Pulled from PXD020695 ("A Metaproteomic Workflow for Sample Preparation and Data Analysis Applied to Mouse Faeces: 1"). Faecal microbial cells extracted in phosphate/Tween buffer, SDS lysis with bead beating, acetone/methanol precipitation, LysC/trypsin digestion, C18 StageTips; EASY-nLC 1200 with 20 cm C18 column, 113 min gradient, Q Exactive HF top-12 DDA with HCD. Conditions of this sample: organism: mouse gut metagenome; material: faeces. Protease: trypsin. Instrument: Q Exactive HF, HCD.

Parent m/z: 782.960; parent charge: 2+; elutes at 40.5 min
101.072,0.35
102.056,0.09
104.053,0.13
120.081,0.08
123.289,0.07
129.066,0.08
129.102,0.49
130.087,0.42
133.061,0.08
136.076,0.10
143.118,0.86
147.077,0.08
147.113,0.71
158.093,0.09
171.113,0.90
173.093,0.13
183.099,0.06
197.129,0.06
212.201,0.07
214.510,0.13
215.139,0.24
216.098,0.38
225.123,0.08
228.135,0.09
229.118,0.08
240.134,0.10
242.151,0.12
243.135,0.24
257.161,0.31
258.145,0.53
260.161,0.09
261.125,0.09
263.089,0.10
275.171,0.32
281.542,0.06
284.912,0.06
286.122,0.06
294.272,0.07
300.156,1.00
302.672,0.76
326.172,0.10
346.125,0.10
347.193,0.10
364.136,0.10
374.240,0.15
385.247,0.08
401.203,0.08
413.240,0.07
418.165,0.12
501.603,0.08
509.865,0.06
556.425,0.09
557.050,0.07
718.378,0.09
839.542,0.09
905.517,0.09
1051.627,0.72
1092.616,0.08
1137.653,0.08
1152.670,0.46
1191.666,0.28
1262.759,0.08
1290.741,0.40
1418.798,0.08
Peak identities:
147.11	y1
275.17	y2
374.24	y3
839.54	y7
1051.63	y9
1152.67	y10
171.11	b2
300.16	b3
413.24	b4
1191.67	b11
1290.74	b12
1418.80	b13
129.10	y1-18
130.09	y1-17
257.16	y2-18
258.15	y2-17
143.12	a2
385.25	a4
197.13	internal IT-18
215.14	internal IT
225.12	internal EI-18
228.14	internal VQ
229.12	internal VE
243.14	internal EI
101.07	immonium Q
102.06	immonium E
Best hit: AVEITPDRPIVVQK, probability 99%
Modified residues: none; Formula: C70H121N19O21; Share of listed intensity explained: 68%; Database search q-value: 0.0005; Observed mass: 1563.905 Da